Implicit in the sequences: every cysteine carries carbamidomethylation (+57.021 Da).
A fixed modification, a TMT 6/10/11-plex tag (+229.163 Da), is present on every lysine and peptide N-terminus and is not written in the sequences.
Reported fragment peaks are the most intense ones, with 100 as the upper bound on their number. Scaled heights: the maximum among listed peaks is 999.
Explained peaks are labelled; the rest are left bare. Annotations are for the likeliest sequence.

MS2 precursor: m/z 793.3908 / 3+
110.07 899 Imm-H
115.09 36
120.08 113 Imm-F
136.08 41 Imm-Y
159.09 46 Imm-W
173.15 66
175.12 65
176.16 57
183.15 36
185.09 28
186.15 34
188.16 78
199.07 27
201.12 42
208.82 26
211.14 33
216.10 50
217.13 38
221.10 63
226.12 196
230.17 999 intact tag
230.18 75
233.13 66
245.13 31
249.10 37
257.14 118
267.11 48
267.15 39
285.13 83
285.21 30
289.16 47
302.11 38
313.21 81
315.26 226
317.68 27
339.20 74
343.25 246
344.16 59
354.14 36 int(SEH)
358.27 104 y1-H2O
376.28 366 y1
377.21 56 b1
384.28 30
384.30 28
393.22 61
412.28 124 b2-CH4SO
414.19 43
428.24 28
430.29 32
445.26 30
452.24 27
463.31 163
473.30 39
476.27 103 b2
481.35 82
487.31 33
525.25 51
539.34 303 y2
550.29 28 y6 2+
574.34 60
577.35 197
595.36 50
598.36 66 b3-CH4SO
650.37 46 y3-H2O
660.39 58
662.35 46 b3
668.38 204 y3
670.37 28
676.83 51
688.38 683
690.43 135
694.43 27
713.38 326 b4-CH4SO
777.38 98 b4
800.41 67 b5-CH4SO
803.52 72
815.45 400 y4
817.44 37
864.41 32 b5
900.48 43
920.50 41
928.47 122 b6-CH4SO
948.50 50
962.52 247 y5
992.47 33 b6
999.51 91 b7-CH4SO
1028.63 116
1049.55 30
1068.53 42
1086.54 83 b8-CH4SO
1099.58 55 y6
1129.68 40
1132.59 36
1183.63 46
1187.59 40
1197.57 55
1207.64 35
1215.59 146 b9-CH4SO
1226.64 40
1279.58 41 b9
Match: M[+15.9949]VWDSQASEHFFEYK (confidence 0.99)
Modified residues: oxidation on M1; Chemical formula: C104[13C]8H158N22[15N]2O31S; Calculated mass: 2377.1455 Da; Precursor mass error: +2.1 ppm; Share of listed intensity explained: 52%; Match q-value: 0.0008; Observed mass: 2377.151 Da; Residues whose order the peaks leave open: A7-E9

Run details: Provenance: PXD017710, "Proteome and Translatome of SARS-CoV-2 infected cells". The origin of the sample is Homo sapiens. Sample details: run type: fraction series; material: cells; fraction: 7. The proteins had been digested by trypsin. Instrument: Q Exactive HF, HCD.